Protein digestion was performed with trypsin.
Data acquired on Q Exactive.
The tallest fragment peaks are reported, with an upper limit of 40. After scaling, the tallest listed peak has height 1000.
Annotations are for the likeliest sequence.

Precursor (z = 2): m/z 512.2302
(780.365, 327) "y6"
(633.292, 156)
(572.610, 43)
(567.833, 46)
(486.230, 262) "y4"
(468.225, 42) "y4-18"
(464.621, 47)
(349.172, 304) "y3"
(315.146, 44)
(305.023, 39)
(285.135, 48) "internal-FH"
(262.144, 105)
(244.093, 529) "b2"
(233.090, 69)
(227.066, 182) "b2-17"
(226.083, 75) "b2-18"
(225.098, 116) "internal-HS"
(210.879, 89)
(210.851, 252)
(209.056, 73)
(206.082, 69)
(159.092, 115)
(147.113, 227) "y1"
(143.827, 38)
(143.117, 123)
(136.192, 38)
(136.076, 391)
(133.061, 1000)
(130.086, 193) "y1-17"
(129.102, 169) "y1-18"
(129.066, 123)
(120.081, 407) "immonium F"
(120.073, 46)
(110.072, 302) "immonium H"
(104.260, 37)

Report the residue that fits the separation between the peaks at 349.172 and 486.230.
gap=137.058; residue=histidine (H); residue mass=137.059

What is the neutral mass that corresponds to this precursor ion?
The calculation (m/z − 1.00728) × 2 returns 1022.446 Da.

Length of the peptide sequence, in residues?
8 amino acid residues.

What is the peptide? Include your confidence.
DQFFHSDK
Estimated probability: 99%

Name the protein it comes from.
Uncharacterized ATPase YjoB (yjoB, O34703), residues 202 to 209.

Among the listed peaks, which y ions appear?
y1, y3, y4 and y6.

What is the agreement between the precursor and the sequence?
The calculated value is m/z 512.2302, and the resulting error is +0.1 ppm.

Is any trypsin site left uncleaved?
Zero missed sites.